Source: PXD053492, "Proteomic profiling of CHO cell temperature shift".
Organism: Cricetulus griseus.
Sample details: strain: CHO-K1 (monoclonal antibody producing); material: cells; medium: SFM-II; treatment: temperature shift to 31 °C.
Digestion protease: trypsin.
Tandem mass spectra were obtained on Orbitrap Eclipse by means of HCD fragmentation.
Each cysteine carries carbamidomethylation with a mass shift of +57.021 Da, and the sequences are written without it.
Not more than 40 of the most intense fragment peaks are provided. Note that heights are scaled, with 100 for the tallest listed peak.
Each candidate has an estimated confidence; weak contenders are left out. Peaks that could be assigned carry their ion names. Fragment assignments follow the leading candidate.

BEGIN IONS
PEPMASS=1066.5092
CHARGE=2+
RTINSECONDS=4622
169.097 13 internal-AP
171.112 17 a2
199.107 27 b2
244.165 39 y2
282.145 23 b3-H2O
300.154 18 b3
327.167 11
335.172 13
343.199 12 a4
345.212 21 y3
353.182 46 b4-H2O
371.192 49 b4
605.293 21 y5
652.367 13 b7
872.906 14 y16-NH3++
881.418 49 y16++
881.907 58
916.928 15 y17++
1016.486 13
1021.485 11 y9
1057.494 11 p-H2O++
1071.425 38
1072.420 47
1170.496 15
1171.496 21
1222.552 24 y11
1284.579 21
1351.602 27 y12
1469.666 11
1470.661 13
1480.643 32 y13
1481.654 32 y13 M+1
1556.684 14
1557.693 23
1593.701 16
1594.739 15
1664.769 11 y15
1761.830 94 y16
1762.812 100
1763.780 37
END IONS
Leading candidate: TPTAPALEESNSTDIMETPK
P(correct): 0.99
Could also be: none
Formula: C89H146N22O36S
Calculated mass: 2130.9991 Da
Explained intensity: 57%
Precursor neutral mass: 2131.004 Da
Residues the ladder does not order: T1-P2, A6-L7, S10-N11, S12-I15, M16-E17, P19-K20